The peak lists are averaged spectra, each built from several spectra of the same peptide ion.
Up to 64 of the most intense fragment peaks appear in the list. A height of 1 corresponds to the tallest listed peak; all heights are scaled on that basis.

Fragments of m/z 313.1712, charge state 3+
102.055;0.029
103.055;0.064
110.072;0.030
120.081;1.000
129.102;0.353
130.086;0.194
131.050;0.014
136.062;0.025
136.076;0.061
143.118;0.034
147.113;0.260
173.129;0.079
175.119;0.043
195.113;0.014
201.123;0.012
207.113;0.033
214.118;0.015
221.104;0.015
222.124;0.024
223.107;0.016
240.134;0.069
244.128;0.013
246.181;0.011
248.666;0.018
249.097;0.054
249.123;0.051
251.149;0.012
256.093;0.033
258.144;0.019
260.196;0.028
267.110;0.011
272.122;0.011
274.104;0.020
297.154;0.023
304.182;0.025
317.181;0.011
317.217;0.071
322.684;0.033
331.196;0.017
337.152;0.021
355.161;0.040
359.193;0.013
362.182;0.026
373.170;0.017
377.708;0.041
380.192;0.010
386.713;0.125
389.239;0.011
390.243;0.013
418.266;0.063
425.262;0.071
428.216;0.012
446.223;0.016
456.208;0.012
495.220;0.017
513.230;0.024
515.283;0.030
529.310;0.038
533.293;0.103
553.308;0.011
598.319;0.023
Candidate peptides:
1) FEKDTGIK: 0.99
Mods: none
Elemental formula: C42H68N10O14
Monoisotopic mass: 936.4916 Da
Matched intensity: 70%
Order not fixed by the main ion series: F1-E2
Marked peaks:
- 102.055: immonium E
- 120.081: immonium F
- 129.102: y1-H2O
- 130.086: y1-NH3
- 147.113: y1
- 201.123: y4-NH3^2
- 244.128: int(KD)
- 249.123: a2
- 256.093: int(DTG-H2O)
- 258.144: y5-H2O^2
- 260.196: y2
- 274.104: int(DTG)
- 317.217: y3
- 322.684: y6-NH3^2
- 331.196: y6^2
- 355.161: int(EKD-H2O)
- 373.170: int(EKD)
- 386.713: y7-H2O^2
- 418.266: y4
- 515.283: y5-H2O
- 533.293: y5

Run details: The material is from Escherichia coli. Fragmented by HCD.